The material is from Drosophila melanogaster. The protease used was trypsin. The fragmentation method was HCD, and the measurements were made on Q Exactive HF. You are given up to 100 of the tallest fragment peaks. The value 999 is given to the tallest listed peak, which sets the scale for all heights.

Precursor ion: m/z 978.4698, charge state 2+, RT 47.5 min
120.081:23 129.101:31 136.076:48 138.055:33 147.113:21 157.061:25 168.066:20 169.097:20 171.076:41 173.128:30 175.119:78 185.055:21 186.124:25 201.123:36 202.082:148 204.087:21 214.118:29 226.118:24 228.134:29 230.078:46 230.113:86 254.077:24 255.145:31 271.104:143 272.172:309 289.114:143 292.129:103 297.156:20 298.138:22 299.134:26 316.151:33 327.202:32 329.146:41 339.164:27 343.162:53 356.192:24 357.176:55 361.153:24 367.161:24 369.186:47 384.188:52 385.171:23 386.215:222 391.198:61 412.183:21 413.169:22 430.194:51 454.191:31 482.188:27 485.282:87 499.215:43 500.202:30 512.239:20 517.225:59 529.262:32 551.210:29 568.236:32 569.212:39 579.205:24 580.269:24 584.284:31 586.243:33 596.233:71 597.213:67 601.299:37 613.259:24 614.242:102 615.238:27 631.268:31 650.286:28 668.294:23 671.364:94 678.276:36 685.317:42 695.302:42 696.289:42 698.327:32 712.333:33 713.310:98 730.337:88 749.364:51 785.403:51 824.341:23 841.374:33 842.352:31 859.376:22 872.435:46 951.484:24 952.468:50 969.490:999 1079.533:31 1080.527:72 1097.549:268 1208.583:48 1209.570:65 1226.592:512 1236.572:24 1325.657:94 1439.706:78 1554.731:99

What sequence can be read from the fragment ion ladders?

Precursor: m/z 978.4698; charge: 2+; neutral mass: 1954.925 Da.

In the y series, reading runs from the C-terminus and begins at water plus a proton (19.018):
y1 175.119: +156.101 = R
y2 272.172: +97.053 = P
y3 386.215: +114.043 = N
y4 485.282: +99.067 = V
y5 671.364: +186.082 = W
y6 785.403: +114.039 = N
y7 872.435: +87.032 = S
y8 969.490: +97.055 = P
y9 1097.549: +128.059 = Q
y10 1226.592: +129.043 = E
y11 1325.657: +99.065 = V
y12 1439.706: +114.049 = N
y13 1554.731: +115.025 = D
Intact peptide (MH+) less the final y ion: 401.20 = an open gap

b ladder (N-terminus first), start = proton (1.007):
b2 202.082: +201.075 = a gap that fits N + S (order open)
b3 289.114: +87.032 = S
b5 517.225: +228.111 = a gap that fits D + L/I, or E + V, or M + P (order open)
b6 631.268: +114.043 = N
b7 730.337: +99.069 = V
b8 859.376: +129.039 = E

b 289.114 plus y 1554.731 differs from the neutral mass plus two protons by 113.09 = L/I

Putting the steps together: [201.075]SLDNVEQPSNWVNPR. This is not a full sequence. L stands for leucine or isoleucine, which have the same mass.

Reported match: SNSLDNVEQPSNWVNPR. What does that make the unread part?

SN accounts for the 201.075 gap (calc. 201.075).
Whole peptide: calculated 1954.913 Da, measured 1954.925.

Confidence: confident
Peaks accounted for:
m/z 173.128: internal SL-CO
m/z 175.119: y1
m/z 185.055: b2-NH3
m/z 186.124: internal NV-CO
m/z 201.123: internal SL
m/z 202.082: b2
m/z 214.118: internal NV
m/z 226.118: internal QP
m/z 230.078: internal DN
m/z 255.145: y2-NH3
m/z 271.104: b3-H2O
m/z 272.172: y2
m/z 289.114: b3
m/z 298.138: internal SLD-H2O
m/z 299.134: internal PSN
m/z 316.151: internal SLD
m/z 329.146: internal DNV
m/z 339.164: internal VEQ-H2O
m/z 343.162: internal LDN
m/z 357.176: internal VEQ
m/z 369.186: y3-NH3
m/z 384.188: b4-H2O
m/z 385.171: b4-NH3
m/z 386.215: y3
m/z 430.194: internal NSLD
m/z 485.282: y4
m/z 499.215: b5-H2O
m/z 500.202: b5-NH3
m/z 517.225: b5
m/z 584.284: internal PSNWV
m/z 613.259: b6-H2O
m/z 614.242: b6-NH3
m/z 631.268: b6
m/z 671.364: y5
m/z 698.327: internal PSNWVN
m/z 712.333: b7-H2O
m/z 713.310: b7-NH3
m/z 730.337: b7
m/z 785.403: y6
m/z 841.374: b8-H2O
m/z 842.352: b8-NH3
m/z 859.376: b8
m/z 872.435: y7
m/z 951.484: y8-H2O
m/z 952.468: y8-NH3
m/z 969.490: y8
m/z 1079.533: y9-H2O
m/z 1080.527: y9-NH3
m/z 1097.549: y9
m/z 1208.583: y10-H2O
m/z 1209.570: y10-NH3
m/z 1226.592: y10
m/z 1325.657: y11
m/z 1439.706: y12
m/z 1554.731: y13